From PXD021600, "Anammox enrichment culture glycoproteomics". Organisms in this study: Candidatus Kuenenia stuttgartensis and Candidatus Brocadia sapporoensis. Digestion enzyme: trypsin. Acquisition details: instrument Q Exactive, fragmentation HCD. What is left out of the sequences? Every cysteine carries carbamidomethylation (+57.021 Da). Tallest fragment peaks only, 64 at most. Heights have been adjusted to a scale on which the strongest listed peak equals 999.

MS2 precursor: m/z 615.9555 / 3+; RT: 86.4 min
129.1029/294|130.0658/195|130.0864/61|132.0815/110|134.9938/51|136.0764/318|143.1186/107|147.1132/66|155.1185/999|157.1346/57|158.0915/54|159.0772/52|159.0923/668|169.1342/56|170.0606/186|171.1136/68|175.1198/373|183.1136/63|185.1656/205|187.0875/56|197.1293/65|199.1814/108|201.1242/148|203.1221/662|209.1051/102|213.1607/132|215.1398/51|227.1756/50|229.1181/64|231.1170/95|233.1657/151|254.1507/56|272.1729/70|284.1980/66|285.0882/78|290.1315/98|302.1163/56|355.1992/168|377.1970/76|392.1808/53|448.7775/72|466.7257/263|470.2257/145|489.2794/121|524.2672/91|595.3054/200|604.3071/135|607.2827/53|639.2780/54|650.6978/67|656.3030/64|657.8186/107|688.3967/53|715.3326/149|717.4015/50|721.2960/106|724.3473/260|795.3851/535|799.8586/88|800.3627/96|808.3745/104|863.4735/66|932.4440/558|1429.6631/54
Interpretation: VMWDTD[-18.0106]AIHAEAFAMR (leaning) / VMWDT[-18.0106]DAIHAEAFAMR (doubtful)
Fragment assignments (top candidate): 175.1198 [y1], 377.1970 [y3], 524.2672 [y4], 595.3054 [y5], 724.3473 [y6], 795.3851 [y7], 932.4440 [y8], 466.7257 [y8^2], 657.8186 [y12^2], 1429.6631 [y13], 715.3326 [y13^2], 808.3745 [y14^2], 231.1170 [b2], 158.0915 [y1-NH3], 799.8586 [y14-NH3^2], 203.1221 [a2], 209.1051 [int. HA], 302.1163 [int. WD], 159.0923 [W immonium], 800.3627 [y14-NH3^2 iso1]